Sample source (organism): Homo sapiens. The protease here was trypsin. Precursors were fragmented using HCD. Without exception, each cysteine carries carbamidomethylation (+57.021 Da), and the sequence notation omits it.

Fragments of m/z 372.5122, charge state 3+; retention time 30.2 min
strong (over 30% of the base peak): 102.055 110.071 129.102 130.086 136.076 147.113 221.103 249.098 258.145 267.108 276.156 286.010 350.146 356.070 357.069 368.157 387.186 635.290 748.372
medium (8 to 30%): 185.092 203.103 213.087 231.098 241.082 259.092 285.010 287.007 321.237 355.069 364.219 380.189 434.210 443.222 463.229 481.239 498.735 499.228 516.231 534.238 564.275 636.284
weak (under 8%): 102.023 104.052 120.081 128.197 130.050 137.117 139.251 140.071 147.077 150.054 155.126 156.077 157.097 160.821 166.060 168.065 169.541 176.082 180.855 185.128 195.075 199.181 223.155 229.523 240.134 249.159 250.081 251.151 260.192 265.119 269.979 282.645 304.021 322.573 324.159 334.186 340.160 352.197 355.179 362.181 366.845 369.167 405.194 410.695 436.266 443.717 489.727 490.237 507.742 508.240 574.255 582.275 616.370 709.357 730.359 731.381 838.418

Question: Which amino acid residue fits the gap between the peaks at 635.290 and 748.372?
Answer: For a gap of 113.082, the match is leucine or isoleucine (L/I), with residue mass 113.084.

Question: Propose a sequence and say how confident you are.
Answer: TEHLTEEEK 99%

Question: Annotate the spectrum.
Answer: y1 +K (147.113), y2 +E (276.156), y3 +E (405.194), y3²⁺ (203.103), y4 +E (534.238), y5 +T (635.290), y6 +L (748.372), y7²⁺ +H (443.222), y8²⁺ +E (507.742), b2 +TE (231.098), b3 +H (368.157), b4 +L (481.239), y1-H2O (129.102), y1-NH3 (130.086), y2-H2O (258.145), y3-H2O (387.186), y4-H2O (516.231), y6-H2O (730.359), y7-H2O²⁺ (434.210), y8-H2O²⁺ (498.735), y8-NH3²⁺ (499.228), b2-H2O (213.087), b3-H2O (350.146), b4-H2O (463.229), b5-H2O (564.275), b5-H2O²⁺ (282.645), a3 (340.160), int(HL-CO) (223.155), int(EE-H2O) (241.082), int(EH-H2O) (249.098), int(HL) (251.151), int(EE) (259.092), int(EH) (267.108), int(HLT-H2O) (334.186), int(HLT) (352.197), immonium E (102.055), immonium H (110.071)

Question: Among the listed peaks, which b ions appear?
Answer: b2, b3 and b4.